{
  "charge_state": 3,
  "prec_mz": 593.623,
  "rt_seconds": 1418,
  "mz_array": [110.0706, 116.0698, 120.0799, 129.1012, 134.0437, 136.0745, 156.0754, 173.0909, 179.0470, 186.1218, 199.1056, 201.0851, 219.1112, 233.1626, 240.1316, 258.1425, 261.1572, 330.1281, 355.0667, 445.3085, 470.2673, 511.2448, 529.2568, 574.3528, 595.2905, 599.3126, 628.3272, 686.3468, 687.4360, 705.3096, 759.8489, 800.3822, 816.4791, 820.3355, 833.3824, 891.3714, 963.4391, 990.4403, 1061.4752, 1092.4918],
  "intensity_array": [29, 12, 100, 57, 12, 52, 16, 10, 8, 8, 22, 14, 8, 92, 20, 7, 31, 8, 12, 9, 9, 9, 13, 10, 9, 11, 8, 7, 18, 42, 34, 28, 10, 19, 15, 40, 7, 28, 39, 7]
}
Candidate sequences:
- LFAEEKAVADTRDQAD: 0.99
Molecular formula: C75H119N21O29
Theoretical neutral mass: 1777.8483 Da
Share of listed intensity explained: 61%
From protein: Polymeric immunoglobulin receptor (PIGR, P01833)
Neutral mass: 1777.847 Da
Fragment matches: 120.0799 is Imm-F, 134.0437 is y1, 173.0909 is int AE-28, 201.0851 is int AE, 219.1112 is int FA, 233.1626 is a2, 240.1316 is int EK-18, 258.1425 is int EK, 261.1572 is b2, 330.1281 is int AEE, 529.2568 is b10-17^2, 595.2905 is y11^2, 705.3096 is y6, 759.8489 is y14^2, 820.3355 is y7, 833.3824 is y15^2, 891.3714 is y8, 990.4403 is y9, 1061.4752 is y10

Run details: The sample comes from Homo sapiens. Sample conditions: material: urine; clinical group: healthy; extract: endogenous peptide fraction (ultrafiltrate); fraction: fraction 7-9; method: LC-MS/MS, Q Exactive. Fragmentation type: HCD.